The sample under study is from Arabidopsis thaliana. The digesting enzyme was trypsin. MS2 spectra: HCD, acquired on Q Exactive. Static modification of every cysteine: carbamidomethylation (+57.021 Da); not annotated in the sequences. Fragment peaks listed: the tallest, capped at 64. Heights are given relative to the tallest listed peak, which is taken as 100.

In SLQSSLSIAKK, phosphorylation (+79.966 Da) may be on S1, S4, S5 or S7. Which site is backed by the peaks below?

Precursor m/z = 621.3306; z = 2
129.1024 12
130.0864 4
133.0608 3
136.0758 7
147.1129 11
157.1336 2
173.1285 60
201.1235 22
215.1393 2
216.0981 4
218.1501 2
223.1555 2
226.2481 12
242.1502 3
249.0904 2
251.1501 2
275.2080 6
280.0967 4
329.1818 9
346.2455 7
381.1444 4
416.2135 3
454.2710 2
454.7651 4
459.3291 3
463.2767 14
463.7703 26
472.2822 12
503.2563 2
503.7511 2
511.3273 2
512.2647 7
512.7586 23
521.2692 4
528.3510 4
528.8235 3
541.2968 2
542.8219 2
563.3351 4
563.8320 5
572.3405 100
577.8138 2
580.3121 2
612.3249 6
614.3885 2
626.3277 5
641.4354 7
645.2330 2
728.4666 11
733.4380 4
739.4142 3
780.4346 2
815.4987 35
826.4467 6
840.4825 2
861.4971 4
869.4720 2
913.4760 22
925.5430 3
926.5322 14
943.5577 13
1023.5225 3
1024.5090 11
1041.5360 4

Placement on S7 fits y5 at 626.3277 and y6 at 739.4142; placement on S5 does not. Localization to S7 is in line with b4 at 416.2135, y5 at 626.3277 and y7 at 826.4467; localization to S4 is not. Evidence: b2 at 201.1235, b3 at 329.1818 and y8 at 913.4760. Fits S7. Does not fit S1. S7 bears the modification, and the peptide is SLQSSLS[Phospho]IAKK.

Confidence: 99%
Interpreted peaks: 129.1024 y1-H2O; 130.0864 y1-NH3; 147.1129 y1; 173.1285 a2; 201.1235 b2; 216.0981 int. QS; 242.1502 int. LQ; 275.2080 y2; 329.1818 b3; 346.2455 y3; 416.2135 b4; 459.3291 y4; 472.2822 y9-H3PO4^2; 512.2647 y9-H2O^2; 512.7586 y9-NH3^2; 521.2692 y9^2; 528.3510 y5-H3PO4; 528.8235 y10-H3PO4^2; 572.3405 precursor-H3PO4^2; 577.8138 y10^2; 612.3249 precursor-H2O^2; 626.3277 y5; 641.4354 y6-H3PO4; 728.4666 y7-H3PO4; 739.4142 y6; 815.4987 y8-H3PO4; 826.4467 y7; 869.4720 b9-H3PO4; 913.4760 y8; 943.5577 y9-H3PO4; 1023.5225 y9-H2O; 1024.5090 y9-NH3; 1041.5360 y9